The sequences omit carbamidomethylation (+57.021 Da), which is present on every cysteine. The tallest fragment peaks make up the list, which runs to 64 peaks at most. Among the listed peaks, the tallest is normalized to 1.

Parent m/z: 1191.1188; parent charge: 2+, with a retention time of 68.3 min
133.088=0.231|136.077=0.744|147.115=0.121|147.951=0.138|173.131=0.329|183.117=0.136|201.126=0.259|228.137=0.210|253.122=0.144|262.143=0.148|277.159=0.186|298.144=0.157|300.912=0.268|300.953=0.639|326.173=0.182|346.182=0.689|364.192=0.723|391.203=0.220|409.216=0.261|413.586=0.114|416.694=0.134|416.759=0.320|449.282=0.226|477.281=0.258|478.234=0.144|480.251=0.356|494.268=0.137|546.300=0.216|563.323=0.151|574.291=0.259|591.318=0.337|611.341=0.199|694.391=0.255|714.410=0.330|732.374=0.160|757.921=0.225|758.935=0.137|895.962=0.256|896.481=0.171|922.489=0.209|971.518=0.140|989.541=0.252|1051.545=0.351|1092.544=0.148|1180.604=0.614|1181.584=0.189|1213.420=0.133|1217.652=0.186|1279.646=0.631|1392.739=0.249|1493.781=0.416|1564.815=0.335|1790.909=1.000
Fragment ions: y1 +K = 147.115, y2 +D = 262.143, y3 +F = 409.216, y4 +A = 480.251, y6 +TL = 694.391, y8 +EV = 922.489, y9 +E = 1051.545, y10 +E = 1180.604, y11 +V = 1279.646, y12 +L = 1392.739, y13 +T = 1493.781, y14 +A = 1564.815, y16 +PE = 1790.909, y16(2+) = 895.962, b2 +LS = 201.126, b3 +Y = 364.192, b4 +L = 477.281, b5 +N = 591.318, y3-18 = 391.203, b2-18 = 183.117, b3-18 = 346.182, b5-17 = 574.291, a2 = 173.131, a4 = 449.282, a5 = 563.323, int(LN) = 228.137, int(YL) = 277.159, int(PEA) = 298.144, int(SYLN) = 478.234, immonium Y = 136.077
Peptide: LSYLNPEATLVEEEVTLAFDK
Conf.: 90%
Modifications: none | Theoretical neutral mass: 2380.2050 Da | Precursor error: +7.6 ppm | Protein match: Phenylalanine--tRNA ligase beta subunit (pheT, A0AAW9K3W0) | Residues: 771-791 | Protein's organism: Carnobacterium maltaromaticum | Order not shown by the fragments: L1-S2, P6-E7, E14-V15, T16-L17

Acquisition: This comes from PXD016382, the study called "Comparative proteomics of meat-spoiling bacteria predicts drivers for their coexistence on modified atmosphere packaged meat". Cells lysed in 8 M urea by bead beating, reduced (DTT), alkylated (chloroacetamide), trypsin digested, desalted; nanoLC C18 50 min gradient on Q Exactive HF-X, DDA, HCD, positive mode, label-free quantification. Recorded for this sample: material: bacterial cells; medium: meat simulation medium; time: exponential growth phase. The protease used was trypsin. Tandem mass spectra were obtained on Q Exactive HF-X by means of HCD fragmentation.